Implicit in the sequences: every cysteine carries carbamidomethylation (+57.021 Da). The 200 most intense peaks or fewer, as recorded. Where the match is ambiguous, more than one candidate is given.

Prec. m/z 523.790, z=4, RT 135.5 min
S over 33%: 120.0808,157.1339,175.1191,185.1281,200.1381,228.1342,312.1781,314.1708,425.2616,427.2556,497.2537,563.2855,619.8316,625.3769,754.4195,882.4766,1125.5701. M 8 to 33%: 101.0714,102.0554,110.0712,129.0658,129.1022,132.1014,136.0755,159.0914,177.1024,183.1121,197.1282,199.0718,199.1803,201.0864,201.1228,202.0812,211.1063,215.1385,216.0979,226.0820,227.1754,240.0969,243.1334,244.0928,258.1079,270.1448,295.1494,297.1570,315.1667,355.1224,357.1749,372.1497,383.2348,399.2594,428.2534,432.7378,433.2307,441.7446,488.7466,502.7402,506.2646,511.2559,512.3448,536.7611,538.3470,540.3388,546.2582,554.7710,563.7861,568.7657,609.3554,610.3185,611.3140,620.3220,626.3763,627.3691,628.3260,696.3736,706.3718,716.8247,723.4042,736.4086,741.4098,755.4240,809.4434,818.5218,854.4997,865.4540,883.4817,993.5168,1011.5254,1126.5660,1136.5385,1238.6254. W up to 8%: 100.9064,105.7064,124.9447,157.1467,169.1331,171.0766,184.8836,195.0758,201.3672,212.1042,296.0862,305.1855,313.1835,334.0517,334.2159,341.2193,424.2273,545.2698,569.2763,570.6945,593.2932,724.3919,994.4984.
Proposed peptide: LAEIISNILNEQESLIHR (very high)
PTMs: none
Elemental formula: C91H154N26O30
Monoisotopic mass: 2091.1324 Da
Bonds covered: 16 of 17
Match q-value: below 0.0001
Protein match: H2-M beta 2 (H2-DMb2, Q31099)
Protein positions: 72-89
Residues whose order the peaks leave open: L1-A2
Annotation:
- Q immonium, 101.0714
- E immonium, 102.0554
- H immonium, 110.0712
- a2+, 157.1339
- y1+, 175.1191
- int. IS-H2O, 183.1121
- b2+, 185.1281
- int. II-CO, 199.1803
- int. NI-CO, 200.1381
- int. AE, 201.0864
- int. IS, 201.1228
- int. SN, 202.0812
- int. EI-CO, 215.1385
- int. NE-CO, 216.0979
- int. NE-H2O, 226.0820
- int. II, 227.1754
- int. NI, 228.1342
- int. EQ-H2O, 240.0969
- int. EI, 243.1334
- int. NE, 244.0928
- int. EQ, 258.1079
- y2-NH3+, 295.1494
- int. ISN-H2O, 297.1570
- y2+, 312.1781
- y2+ 13C, 313.1835
- b3+, 314.1708
- int. ISN, 315.1667
- int. NIL, 341.2193
- int. LNE, 357.1749
- int. NEQ, 372.1497
- a4+, 399.2594
- y3+, 425.2616
- b4+, 427.2556
- int. IISN, 428.2534
- y7-H2O++, 432.7378
- y7-NH3++, 433.2307
- y7++, 441.7446
- y8-H2O++, 497.2537
- y8++, 506.2646
- a5+, 512.3448
- y4+, 538.3470
- b5+, 540.3388
- y9-NH3++, 554.7710
- y9++, 563.2855
- y9++ 13C, 563.7861
- b6-H2O+, 609.3554
- y10-NH3++, 611.3140
- y10++, 619.8316
- y5+, 625.3769
- y5+ 13C, 626.3763
- b6+, 627.3691
- b7-H2O+, 723.4042
- b7-NH3+, 724.3919
- y6-H2O+, 736.4086
- b7+, 741.4098
- y6+, 754.4195
- y6+ 13C, 755.4240
- b8+, 854.4997
- y7-NH3+, 865.4540
- y7+, 882.4766
- y7+ 13C, 883.4817
- y8-H2O+, 993.5168
- y8-NH3+, 994.4984
- y8+, 1011.5254
- y9+, 1125.5701
- y9+ 13C, 1126.5660

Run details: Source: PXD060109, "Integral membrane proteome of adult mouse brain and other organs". Source organism: Mus musculus. The enzyme used for digestion was trypsin.